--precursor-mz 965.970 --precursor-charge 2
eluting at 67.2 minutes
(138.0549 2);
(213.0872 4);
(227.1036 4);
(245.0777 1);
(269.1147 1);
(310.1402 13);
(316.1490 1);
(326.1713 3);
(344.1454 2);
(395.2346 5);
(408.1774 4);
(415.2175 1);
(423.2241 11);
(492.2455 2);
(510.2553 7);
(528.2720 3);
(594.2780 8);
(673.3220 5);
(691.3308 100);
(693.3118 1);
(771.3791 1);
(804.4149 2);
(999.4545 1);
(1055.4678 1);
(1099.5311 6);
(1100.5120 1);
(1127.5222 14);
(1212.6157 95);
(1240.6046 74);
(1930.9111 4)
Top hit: NSEAARAANNGALPPDLSY
Match probability: 90%
Formula: C81H127N25O30 | Explained intensity: 92% | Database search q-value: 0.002 | Species: Homo sapiens | Observed mass: 1929.925 Da | Order not fixed by the main ion series: N1-A8, G11-A12, P15-L17, S18-Y19
Annotation:
| m/z | ion |
|---|---|
| 691.33 | y6 |
| 1212.62 | a13 |
| 1240.60 | b13 |
| 1127.52 | b12 |
| 310.14 | int(PPD) |
| 423.22 | int(LPPD) |
| 594.28 | y5 |
| 510.26 | int(PPDLS) |
| 1099.53 | a12 |
| 673.32 | y6-H2O |
| 213.09 | int(PD) |
| 326.17 | int(PDL) |
| 804.41 | y7 |
| 316.15 | int(DLS) |
| 999.45 | b10 |
| 771.38 | b8 |
| 269.11 | y2 |

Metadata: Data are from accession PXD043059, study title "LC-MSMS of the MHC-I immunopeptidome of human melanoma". The origin of the sample is Homo sapiens. The sample: extract: MHC class I immunoprecipitated peptides. Note that the peptides were measured with no protease digestion. What were the spectra measured on? orbitrap.